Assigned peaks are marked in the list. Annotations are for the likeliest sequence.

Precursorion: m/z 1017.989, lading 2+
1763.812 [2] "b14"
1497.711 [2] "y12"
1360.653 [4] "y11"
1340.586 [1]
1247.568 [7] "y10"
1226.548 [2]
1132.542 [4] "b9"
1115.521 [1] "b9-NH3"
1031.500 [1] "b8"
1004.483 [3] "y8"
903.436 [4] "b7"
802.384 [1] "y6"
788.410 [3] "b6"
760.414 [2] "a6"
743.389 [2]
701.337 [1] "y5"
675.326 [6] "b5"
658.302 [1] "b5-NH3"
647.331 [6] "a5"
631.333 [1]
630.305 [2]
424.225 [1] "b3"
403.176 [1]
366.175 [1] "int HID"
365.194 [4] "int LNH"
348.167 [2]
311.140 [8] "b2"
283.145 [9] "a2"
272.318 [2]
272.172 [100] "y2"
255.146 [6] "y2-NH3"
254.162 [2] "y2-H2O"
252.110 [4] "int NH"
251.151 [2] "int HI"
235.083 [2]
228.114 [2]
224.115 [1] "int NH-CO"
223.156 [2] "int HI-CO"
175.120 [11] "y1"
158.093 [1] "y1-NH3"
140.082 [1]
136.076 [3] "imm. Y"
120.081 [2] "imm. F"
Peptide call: YFLNHIDQTTTWQDPR [0.99]
PTMs: none | Chemical formula: C92H131N25O28 | Matched intensity: 92% | Backbone bonds with an ion: 12 of 15 | Order not shown by the fragments: Y1-F2, W12-D14

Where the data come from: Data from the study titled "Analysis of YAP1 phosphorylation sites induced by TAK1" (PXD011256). Organism of origin: Homo sapiens. Experimental condition: strain: HEK293T; material: cells; genotype: Flag-YAP with HA-TAK1 kinase-dead overexpression; extract: anti-Flag immunoprecipitate (YAP). Proteins were subjected to digestion with trypsin. For these measurements the instrument was LTQ Orbitrap Elite and fragmentation was done by HCD.